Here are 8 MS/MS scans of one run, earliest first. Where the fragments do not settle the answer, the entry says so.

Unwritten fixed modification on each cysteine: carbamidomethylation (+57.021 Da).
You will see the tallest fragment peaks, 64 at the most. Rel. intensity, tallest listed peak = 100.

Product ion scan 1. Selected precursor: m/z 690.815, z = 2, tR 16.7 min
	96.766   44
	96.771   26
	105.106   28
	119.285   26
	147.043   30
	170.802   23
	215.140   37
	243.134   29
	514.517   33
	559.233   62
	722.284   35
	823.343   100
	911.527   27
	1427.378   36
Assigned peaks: y_4 at 559.233 | y_6 +TY at 823.343 | b_2 +LE at 243.134 | a_2 at 215.140
Best hit: LEDTVTYHCSR, 90%
Formula: C57H89N17O21S | Calculated mass: 1379.6140 Da | Bond coverage: 3 of 10

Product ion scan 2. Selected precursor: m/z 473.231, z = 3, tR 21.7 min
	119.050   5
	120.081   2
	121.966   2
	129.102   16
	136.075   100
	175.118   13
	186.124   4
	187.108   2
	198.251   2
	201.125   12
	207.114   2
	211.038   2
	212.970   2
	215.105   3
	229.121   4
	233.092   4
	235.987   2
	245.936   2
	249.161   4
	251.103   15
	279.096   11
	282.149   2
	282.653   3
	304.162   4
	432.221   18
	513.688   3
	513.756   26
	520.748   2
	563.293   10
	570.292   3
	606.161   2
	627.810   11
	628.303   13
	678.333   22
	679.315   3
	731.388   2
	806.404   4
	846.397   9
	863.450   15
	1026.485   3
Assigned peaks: y_1 +R at 175.118 | y_2 +E at 304.162 | y_4 +MK at 563.293 | y_4(2+) at 282.149 | y_5 +D at 678.333 | y_6 +K at 806.404 | y_7 +G at 863.450 | y_7(2+) at 432.221 | y_8 +Y at 1026.485 | y_8(2+) at 513.756 | y_9(2+) +L at 570.292 | y_10(2+) +D at 627.810 | b_2 +YD at 279.096 | y_7-17 at 846.397 | a_2 at 251.103 | int GK at 186.124 | imm(Y) at 136.075
Best hit: YDLYGKDMKER, 99%
Formula: C62H96N16O20S | Calculated mass: 1416.6708 Da | Bond coverage: 9 of 10

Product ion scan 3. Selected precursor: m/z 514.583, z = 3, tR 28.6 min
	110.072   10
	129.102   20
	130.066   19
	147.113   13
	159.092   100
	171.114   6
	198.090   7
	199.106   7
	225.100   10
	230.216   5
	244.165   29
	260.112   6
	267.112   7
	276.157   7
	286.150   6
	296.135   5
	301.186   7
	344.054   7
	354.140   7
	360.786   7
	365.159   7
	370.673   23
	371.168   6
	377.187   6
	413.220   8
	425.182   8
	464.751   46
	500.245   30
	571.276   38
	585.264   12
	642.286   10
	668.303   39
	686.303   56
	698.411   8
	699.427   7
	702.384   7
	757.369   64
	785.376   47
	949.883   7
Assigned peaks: y_1 +K at 147.113 | y_2 +E at 276.157 | y_3 +H at 413.220 | y_4 +S at 500.245 | y_5 +A at 571.276 | y_5(2+) at 286.150 | y_6 +W at 757.369 | b_5 at 585.264 | b_6 +T at 686.303 | b_7 +V at 785.376 | y_1-18 at 129.102 | y_2-17(2+) at 130.066 | y_6-17(2+) at 370.673 | b_6-18 at 668.303 | int SH at 225.100 | int ASH at 296.135 | int SHE at 354.140 | imm(H) at 110.072 | imm(W) at 159.092
Best hit: [+42.0106]-AERDATVWASHEK, 99%
Formula: C66H100N20O23 | Calculated mass: 1540.7270 Da | Bond coverage: 8 of 12

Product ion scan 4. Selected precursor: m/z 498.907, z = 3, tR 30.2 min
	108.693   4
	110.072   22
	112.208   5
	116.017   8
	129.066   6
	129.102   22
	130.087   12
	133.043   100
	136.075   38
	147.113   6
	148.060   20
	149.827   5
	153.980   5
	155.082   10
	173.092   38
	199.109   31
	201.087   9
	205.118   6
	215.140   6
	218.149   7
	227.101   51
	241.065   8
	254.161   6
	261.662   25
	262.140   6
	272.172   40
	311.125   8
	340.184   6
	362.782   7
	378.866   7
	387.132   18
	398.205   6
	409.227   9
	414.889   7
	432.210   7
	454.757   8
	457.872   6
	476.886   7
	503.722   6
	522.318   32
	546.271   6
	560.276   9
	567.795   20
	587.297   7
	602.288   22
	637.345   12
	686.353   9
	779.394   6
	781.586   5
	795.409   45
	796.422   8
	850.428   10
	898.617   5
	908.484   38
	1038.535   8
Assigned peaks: y_2 +PR at 272.172 | y_3 +H at 409.227 | y_3(2+) at 205.118 | y_4 +L at 522.318 | y_4(2+) at 261.662 | y_5 +D at 637.345 | y_7 +SA at 795.409 | y_7(2+) at 398.205 | y_8 +L at 908.484 | y_8(2+) at 454.757 | y_10(2+) +PE at 567.795 | y_10(3+) at 378.866 | y_11(3+) +C at 432.210 | b_2 +AE at 201.087 | y_2-18 at 254.161 | a_2 at 173.092 | int PEL at 340.184 | int ECP at 387.132 | imm(H) at 110.072 | imm(C(cam)) at 133.043
Best hit: AECPELSADLHPR, 99%
Formula: C62H99N19O22S | Calculated mass: 1493.6933 Da | Bond coverage: 8 of 12

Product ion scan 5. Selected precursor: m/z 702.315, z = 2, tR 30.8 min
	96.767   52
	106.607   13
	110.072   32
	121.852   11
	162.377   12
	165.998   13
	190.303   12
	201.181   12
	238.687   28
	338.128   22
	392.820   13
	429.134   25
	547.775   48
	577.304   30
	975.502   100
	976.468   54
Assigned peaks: y_5 at 577.304 | y_9 at 975.502 | b_3 +MCH at 429.134 | y_10-18(2+) at 547.775 | imm(H) at 110.072
Best hit: MCHPSVDGFTPR, 60%

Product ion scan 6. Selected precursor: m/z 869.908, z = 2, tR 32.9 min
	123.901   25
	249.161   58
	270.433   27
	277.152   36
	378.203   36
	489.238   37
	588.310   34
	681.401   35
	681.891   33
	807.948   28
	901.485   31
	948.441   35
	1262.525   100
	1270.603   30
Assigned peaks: y_4 at 489.238 | y_5 +V at 588.310 | y_11 at 1262.525 | b_2 +LY at 277.152 | b_3 +T at 378.203 | a_2 at 249.161
Best hit: LYTVNAEECAVGQER, 90%
Formula: C72H115N21O27S | Calculated mass: 1737.7992 Da | Bond coverage: 5 of 14

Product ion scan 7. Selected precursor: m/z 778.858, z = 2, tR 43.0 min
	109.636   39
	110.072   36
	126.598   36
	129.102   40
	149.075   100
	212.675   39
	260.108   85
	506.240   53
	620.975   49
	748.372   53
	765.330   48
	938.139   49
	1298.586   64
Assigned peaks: y_4 at 506.240 | y_6 +EL at 748.372 | b_2 +MQ at 260.108 | y_1-18 at 129.102
Best hit: MQSFSEVELNNMK, 90%
Formula: C65H105N17O23S2 | Calculated mass: 1555.7011 Da | Bond coverage: 3 of 12

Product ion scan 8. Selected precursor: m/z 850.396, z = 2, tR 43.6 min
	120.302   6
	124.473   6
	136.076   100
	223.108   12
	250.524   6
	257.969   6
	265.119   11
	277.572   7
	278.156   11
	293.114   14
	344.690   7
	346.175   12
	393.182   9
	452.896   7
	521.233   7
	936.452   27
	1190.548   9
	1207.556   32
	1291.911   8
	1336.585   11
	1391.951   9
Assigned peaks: y_2 +MK at 278.156 | y_3 +D at 393.182 | y_4 +Q at 521.233 | y_8 at 936.452 | y_11 +GDV at 1207.556 | y_12 +E at 1336.585 | y_11-17 at 1190.548 | b_3-18 at 346.175 | int YE-28 at 265.119 | int YE at 293.114 | imm(Y) at 136.076
Best hit: LSYEGDVTNSLQDMK, 90%
Formula: C71H114N18O28S | Calculated mass: 1698.7771 Da | Bond coverage: 6 of 14

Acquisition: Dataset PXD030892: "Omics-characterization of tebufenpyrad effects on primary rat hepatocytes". The sample was taken from Rattus norvegicus. The study examines how the pesticide and mitochondrial complex I inhibitor tebufenpyrad affects liver cells using proteomics. Primary rat hepatocytes were exposed for 24 hours to tebufenpyrad or a DMSO solvent control in triplicate, and both cell lysates and culture media (secretome) were analysed. The sample: treatment: vehicle (DMSO); dose: 0 µM (1% DMSO); time: 24 h. The proteins were cleaved with trypsin. MS used: Q Exactive.